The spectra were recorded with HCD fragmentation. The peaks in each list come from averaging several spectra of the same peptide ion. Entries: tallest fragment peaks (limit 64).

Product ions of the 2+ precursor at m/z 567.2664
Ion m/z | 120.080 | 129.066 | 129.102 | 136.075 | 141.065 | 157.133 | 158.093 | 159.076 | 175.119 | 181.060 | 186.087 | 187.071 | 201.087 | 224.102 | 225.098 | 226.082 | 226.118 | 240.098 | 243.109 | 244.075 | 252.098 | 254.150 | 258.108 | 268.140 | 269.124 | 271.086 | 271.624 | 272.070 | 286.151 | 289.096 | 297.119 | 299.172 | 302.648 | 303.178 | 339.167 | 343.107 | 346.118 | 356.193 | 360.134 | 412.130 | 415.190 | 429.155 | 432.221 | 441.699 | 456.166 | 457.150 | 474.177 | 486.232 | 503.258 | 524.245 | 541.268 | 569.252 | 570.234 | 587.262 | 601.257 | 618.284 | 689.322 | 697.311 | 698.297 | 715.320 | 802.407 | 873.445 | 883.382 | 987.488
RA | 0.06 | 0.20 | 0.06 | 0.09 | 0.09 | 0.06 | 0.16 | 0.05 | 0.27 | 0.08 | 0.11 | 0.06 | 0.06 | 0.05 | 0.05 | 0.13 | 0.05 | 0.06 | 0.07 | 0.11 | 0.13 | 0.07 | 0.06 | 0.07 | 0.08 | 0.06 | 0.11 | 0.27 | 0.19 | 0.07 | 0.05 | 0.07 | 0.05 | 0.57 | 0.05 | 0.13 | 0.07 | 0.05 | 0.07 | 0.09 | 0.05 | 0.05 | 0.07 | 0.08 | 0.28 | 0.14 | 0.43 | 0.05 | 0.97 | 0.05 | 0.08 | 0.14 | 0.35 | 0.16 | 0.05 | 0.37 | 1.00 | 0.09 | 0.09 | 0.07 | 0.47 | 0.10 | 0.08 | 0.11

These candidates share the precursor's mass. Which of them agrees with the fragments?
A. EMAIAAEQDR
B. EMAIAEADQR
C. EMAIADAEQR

Answer: C
Matched b and y ion counts: 5 for A, 6 for B and 8 for C.

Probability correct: 99%
Peak identities:
y1-NH3+: 158.093
internal-AD-CO: 159.076
y1+: 175.119
internal-AD: 187.071
internal-AE: 201.087
internal-EQ-H2O: 240.098
internal-EQ: 258.108
y2-NH3+: 286.151
y2+: 303.178
y3-NH3+: 415.190
y3+: 432.221
y4-NH3+: 486.232
y4+: 503.258
y5-NH3+: 601.257
y5+: 618.284
y6+: 689.322
y7+: 802.407
y8+: 873.445